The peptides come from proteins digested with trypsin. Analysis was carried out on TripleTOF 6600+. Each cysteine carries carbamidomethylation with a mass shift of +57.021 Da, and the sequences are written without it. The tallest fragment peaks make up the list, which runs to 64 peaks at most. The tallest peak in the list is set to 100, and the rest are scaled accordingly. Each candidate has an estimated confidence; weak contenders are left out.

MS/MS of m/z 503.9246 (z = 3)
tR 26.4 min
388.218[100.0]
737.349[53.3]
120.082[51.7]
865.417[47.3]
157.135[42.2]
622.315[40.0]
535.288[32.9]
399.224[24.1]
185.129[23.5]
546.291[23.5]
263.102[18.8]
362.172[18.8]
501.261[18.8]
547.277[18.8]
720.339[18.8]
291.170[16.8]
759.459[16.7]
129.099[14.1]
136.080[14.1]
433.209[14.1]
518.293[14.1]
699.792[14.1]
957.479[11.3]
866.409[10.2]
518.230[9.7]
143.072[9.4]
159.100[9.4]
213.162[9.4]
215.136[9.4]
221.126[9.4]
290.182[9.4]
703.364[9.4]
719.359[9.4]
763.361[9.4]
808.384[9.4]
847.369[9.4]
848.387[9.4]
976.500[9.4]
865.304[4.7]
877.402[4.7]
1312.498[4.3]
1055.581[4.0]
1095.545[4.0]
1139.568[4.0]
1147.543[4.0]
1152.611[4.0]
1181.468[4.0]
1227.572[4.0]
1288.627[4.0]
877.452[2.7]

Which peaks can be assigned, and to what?
- y3, 291.17
- y4, 388.22
- y5, 535.29
- y6, 622.32
- y7, 737.35
- y8, 808.38
- y9, 865.42
- y9^2, 433.21
- b2, 185.13
- b4, 399.22
- b5, 546.29
- y9-17, 848.39
- y11-18^2, 547.28
- b10-18, 957.48
- b13-18, 1288.63
- a2, 157.14
- IV internal, 213.16
- DF internal, 263.10
- VDF internal, 362.17
- Imm-F, 120.08

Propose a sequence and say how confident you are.
AIVDFVGADSFPSGK
Chance of being right: 99%
Runners-up: none

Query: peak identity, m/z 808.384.
m/z 808.384 = y8; the last 8 residues (ADSFPSGK), charge 1+.

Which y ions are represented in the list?
y3, y4, y5, y6, y7, y8 and y9.